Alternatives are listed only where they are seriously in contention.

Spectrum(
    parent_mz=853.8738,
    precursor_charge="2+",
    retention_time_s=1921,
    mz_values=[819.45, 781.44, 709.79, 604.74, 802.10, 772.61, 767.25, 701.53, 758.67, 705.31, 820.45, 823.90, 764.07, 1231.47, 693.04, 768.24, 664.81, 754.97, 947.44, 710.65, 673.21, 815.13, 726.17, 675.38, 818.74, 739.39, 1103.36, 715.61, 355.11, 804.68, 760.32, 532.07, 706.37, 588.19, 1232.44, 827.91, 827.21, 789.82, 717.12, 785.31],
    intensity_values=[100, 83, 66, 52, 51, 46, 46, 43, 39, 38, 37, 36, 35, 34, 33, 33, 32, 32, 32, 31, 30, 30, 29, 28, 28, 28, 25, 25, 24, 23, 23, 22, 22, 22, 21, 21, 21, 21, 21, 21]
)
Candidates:
1. [Acetyl]-MDNENNKNTKNSQQ (0.99)
Precursor mass error: +0.3 ppm; Explained intensity: 37%; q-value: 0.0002; Protein: Glycylpeptide N-tetradecanoyltransferase (nmt1, O43010); Location: 1-14; Protein's organism: Schizosaccharomyces pombe; Measured neutral mass: 1705.733 Da; Stretches of unproven order: N3-E4, S12-Q14
Matched peaks: y6 = 705.31, y7 = 819.45, y8 = 947.44, y10 2+ = 588.19, y12 2+ = 709.79, y13 2+ = 767.25, b4 = 532.07, b6 = 760.32, b9 = 1103.36, b10 = 1231.47, b11 2+ = 673.21, y6 M+1 = 706.37, y7 M+1 = 820.45, b10 M+1 = 1232.44

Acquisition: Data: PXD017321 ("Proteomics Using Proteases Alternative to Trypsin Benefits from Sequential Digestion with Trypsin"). The sample originates from Schizosaccharomyces pombe OY26. Experimental condition: strain: oy26; material: whole cell lysate; extract: in-gel digest with AspN. The protease used was Asp-N. Spectra were acquired by CID fragmentation; the instrument was LTQ Orbitrap Elite. Fragment masses are of low resolution, good to about 0.5 m/z.